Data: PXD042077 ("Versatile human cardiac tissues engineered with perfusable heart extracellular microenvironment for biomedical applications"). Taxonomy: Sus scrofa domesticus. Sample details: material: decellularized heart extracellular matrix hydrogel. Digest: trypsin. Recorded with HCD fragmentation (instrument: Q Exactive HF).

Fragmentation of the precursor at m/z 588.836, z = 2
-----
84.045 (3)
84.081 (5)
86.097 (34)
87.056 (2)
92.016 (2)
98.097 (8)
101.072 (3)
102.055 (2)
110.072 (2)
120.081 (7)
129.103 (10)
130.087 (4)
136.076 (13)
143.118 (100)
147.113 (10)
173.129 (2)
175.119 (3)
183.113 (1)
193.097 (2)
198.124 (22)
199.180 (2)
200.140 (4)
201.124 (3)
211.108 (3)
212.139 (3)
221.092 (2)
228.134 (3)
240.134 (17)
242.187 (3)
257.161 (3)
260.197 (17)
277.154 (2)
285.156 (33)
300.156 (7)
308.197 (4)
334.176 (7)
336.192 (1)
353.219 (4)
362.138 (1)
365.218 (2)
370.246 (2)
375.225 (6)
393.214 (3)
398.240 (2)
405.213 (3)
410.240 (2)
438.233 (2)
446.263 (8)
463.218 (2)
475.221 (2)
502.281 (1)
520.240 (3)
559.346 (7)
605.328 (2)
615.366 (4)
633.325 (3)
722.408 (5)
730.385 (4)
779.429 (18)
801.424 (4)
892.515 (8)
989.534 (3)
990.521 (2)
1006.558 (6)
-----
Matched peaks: 147.11 (y1 +K), 260.20 (y2 +L), 375.23 (y3 +D), 446.26 (y4 +A), 559.35 (y5 +L), 722.41 (y6 +Y), 779.43 (y7 +G), 892.52 (y8 +I), 1006.56 (y9 +N), 285.16 (b2 +[Carbamidomethyl]-LN), 398.24 (b3 +I), 129.10 (y1-H2O), 130.09 (y1-NH3), 242.19 (y2-H2O), 989.53 (y9-NH3), 438.23 (b4-NH3), 143.12 (a1), 257.16 (a2), 370.25 (a3), 193.10 (internal GY-CO), 200.14 (internal NI-CO), 221.09 (internal GY), 228.13 (internal NI), 277.15 (internal YL), 300.16 (internal LAD), 334.18 (internal IGY), 405.21 (internal GYLA), 463.22 (internal YLAD), 84.08 (immonium K-NH3), 86.10 (immonium L/I), 87.06 (immonium N), 136.08 (immonium Y)
Best candidate: [Carbamidomethyl]-LNIGYLADLK
Confidence in the match: fairly high, 85%
Other contenders: something unlisted (very low, 15%)
Elemental formula: C54H89N13O16; Bonds covered: 9 of 9; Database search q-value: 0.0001